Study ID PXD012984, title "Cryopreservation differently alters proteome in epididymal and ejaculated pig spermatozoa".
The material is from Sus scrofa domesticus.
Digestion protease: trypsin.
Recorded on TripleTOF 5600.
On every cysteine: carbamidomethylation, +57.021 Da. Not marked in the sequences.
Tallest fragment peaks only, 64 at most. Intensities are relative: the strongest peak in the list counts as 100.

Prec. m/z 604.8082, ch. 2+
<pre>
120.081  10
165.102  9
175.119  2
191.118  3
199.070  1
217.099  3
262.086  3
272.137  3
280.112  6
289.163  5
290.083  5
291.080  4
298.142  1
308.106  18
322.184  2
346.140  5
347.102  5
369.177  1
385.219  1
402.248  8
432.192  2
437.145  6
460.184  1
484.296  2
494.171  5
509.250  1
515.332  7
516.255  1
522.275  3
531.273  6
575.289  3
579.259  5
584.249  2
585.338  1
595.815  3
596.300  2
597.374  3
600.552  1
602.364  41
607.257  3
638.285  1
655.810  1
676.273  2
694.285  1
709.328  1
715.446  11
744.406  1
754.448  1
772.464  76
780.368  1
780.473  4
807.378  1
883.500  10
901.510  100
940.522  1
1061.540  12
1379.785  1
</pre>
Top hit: FCEGLSILNR - confident, 99%
Monoisotopic mass: 1207.6019 Da | Error: -0.1 ppm | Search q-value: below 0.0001 | Measured neutral mass: 1207.602 Da | Residues whose order the peaks leave open: none
Identified fragments: 120.081: imm F, 175.119: y1, 262.086: int. CE-28, 272.137: y2-17, 280.112: a2, 289.163: y2, 290.083: int. CE, 308.106: b2, 347.102: int. CEG, 385.219: y3-17, 402.248: y3, 437.145: b3, 460.184: int. CEGL, 494.171: b4, 515.332: y4, 522.275: y9-18^2, 531.273: y9^2, 579.259: a5, 585.338: y5-17, 596.300: precursor-17^2, 602.364: y5, 607.257: b5, 676.273: b6-18, 694.285: b6, 715.446: y6, 754.448: y7-18, 772.464: y7, 807.378: b7, 883.500: y8-18, 901.510: y8, 1061.540: y9